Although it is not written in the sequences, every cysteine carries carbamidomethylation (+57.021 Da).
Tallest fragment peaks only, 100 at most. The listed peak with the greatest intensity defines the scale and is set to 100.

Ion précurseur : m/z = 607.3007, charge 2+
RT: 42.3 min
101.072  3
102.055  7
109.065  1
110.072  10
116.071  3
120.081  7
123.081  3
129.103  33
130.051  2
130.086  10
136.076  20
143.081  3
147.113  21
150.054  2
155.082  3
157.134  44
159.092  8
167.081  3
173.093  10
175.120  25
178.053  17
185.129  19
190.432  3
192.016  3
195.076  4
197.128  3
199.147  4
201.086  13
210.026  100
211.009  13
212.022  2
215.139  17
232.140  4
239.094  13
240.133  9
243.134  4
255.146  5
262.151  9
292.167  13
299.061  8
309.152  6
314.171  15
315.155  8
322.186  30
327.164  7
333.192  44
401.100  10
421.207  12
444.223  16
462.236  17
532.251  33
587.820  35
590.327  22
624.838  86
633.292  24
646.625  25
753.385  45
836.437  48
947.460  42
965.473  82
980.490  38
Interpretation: ALEM[+15.9949]YKEWK
ID confidence: 0.99
Mods: oxidation on M4
Elemental formula: C56H84N12O16S
Calculated monoisotopic mass: 1212.5849 Da
Precursor error: +1.6 ppm
Backbone bonds with an ion: 6 of 8
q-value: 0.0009
Species: Chlamydomonas reinhardtii
Precursor neutral mass: 1212.587 Da
Stretches of unproven order: A1-L2, M4-Y5
Fragment annotation: imm(E) = 102.055 | y1-18 = 129.103 | y1-17 = 130.086 | imm(Y) = 136.076 | y1 = 147.113 | a2 = 157.134 | imm(W) = 159.092 | b2 = 185.129 | b3 = 314.171 | y2 = 333.192 | int. YKE = 421.207 | y3-18 = 444.223 | y3 = 462.236 | y4 = 590.327 | y7-64 = 965.473

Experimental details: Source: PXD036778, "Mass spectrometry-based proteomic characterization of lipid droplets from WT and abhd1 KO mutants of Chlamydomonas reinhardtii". The analysed material came from Chlamydomonas reinhardtii. Lipid droplets were isolated from nitrogen-starved Chlamydomonas reinhardtii wild type and two abhd1 insertional knockout mutants. Label-free proteomics compares the LD protein composition between the mutants and wild type, with three replicates each. The enzyme used for digestion was trypsin. Which instrument? Q Exactive HF.